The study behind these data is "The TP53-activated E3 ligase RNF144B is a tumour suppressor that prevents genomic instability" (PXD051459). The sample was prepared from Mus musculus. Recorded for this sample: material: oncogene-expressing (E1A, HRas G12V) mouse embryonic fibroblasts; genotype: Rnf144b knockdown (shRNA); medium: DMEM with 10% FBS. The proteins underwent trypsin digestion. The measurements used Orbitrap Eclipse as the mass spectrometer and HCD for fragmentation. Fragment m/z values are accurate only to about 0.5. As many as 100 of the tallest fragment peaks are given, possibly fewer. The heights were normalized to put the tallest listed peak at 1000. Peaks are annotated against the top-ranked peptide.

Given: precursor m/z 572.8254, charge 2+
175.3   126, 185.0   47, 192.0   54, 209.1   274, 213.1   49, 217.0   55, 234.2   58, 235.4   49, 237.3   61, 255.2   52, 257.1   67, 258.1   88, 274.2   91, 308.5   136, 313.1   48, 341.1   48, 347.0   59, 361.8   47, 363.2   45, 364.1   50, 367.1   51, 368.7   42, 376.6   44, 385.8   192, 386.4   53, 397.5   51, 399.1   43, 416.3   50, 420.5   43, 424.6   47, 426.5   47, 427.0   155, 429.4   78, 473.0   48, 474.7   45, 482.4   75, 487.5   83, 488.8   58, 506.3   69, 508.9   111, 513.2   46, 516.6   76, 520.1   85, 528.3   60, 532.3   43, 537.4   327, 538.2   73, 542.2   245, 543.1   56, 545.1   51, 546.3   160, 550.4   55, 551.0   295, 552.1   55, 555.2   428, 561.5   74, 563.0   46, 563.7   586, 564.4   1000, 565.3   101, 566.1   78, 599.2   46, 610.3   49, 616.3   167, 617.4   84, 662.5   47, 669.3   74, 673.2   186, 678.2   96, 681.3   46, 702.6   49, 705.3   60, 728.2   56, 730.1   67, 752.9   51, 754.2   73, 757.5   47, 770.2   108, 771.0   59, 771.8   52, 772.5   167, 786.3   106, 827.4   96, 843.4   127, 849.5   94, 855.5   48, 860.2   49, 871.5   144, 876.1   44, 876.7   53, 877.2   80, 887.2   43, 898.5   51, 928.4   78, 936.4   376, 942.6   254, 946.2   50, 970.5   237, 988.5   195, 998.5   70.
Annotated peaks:
- 175.3: y1
- 257.1: y2-NH3
- 258.1: b2
- 274.2: y2
- 546.3: a5
- 563.7: precursor-H2O²⁺
- 772.5: b7
- 786.3: y7
- 843.4: a8
- 871.5: b8
- 942.6: a9
- 970.5: b9
- 988.5: y9
Peptide candidates: {"RTTNTPTVVR": "almost certain"}
Modified residues: none; Formula: C47H85N17O16; Monoisotopic mass: 1143.6360 Da; Precursor error: +0.2 ppm; Organism: Mus musculus; Observed mass: 1143.636 Da; Order taken from the database: N4-T7